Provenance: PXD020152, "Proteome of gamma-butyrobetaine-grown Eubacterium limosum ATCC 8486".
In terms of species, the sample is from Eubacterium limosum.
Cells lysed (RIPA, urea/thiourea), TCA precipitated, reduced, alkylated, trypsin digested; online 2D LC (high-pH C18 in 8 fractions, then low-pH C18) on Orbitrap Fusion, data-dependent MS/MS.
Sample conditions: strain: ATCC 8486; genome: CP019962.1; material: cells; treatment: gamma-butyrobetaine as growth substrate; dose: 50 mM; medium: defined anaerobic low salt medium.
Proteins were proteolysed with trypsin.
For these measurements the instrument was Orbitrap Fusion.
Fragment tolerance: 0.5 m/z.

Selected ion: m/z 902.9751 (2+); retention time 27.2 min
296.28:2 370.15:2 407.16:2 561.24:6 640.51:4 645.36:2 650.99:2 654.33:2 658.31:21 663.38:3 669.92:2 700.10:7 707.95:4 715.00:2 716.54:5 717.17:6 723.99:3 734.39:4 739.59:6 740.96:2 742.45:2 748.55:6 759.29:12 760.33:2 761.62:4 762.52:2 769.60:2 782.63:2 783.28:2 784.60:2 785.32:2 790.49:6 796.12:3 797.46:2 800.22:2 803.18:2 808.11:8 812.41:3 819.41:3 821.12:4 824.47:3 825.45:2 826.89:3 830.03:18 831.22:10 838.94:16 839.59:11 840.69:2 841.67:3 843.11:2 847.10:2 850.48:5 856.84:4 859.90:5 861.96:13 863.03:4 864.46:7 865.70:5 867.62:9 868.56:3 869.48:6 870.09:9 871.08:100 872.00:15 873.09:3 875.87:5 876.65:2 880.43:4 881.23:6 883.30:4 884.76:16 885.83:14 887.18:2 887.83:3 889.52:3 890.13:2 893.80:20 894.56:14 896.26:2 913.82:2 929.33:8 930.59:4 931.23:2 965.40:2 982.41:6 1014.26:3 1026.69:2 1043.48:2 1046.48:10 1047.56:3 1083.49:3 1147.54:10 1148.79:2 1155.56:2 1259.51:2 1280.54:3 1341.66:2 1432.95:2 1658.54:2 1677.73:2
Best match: KPM[Oxidation]YNILGITPHNYK, probability 99%
PTMs: oxidation on M3 | Formula: C83H129N21O22S | Calculated mass: 1803.9342 Da | Share of listed intensity explained: 22% | Bonds covered: 6 of 14 | From protein: Trimethylamine methyltransferase (B2M23_02255, A0AAC9QRJ9) | Position in protein: 163-177 | Species: Eubacterium limosum | Order not fixed by the main ion series: M3-L7, G8-I9, H12-K15
Fragment assignments: 658.31 is y5, 893.80 is precursor-H2O++, 830.03 is b14++ or y14-H2O++, 838.94 is y14++, 759.29 is y6, 1046.48 is b9, 1147.54 is b10, 929.33 is y8, 790.49 is y13++, 561.24 is y4, 1047.56 is b9 isotope, 760.33 is y6 isotope